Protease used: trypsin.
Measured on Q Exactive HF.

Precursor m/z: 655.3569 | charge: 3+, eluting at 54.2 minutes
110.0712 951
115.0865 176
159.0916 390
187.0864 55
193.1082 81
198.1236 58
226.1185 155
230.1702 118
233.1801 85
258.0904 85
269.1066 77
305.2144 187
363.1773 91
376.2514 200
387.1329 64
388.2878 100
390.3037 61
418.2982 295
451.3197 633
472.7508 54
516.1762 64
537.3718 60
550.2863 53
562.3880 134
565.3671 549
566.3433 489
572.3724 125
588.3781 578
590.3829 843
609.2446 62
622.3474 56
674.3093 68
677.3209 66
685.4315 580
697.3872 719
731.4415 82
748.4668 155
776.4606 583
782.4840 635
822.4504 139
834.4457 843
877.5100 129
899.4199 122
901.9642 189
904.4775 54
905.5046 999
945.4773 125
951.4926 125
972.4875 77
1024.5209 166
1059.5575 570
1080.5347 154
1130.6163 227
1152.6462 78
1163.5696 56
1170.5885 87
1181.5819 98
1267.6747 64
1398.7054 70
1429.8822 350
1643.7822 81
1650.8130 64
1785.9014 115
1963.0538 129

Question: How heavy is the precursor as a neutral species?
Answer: By the relation M = (m/z − 1.00728) × 3, M is 1963.049 Da.

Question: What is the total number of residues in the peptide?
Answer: Length: 11 residues.

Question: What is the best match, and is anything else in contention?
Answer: [TMTpro]-ATIWEPQHMDK[TMTpro]
Confidence in the match: 99%

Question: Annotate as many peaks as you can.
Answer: immonium H 110.07, immonium W 159.09, internal-PQ-CO 198.12, internal-PQ 226.12, internal-HM 269.11, tag ion 305.21, internal-PQH 363.18, b1 376.25, y1 451.32, y5-H2O²⁺ 472.75, a3 562.39, y2 566.34, b3-H2O 572.37, b3 590.38, internal-PQHMD 609.24, y3 697.39, a4 748.47, b4 776.46, y4 834.45, a5 877.51, b5 905.50, y5-NH3 945.48, y6 1059.56, b7 1130.62, y7-H2O 1170.59, b8 1267.67, b9 1398.71

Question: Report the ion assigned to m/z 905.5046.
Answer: Peak m/z 905.5046 -> b5: the first 5 residues (ATIWE), charge 1+.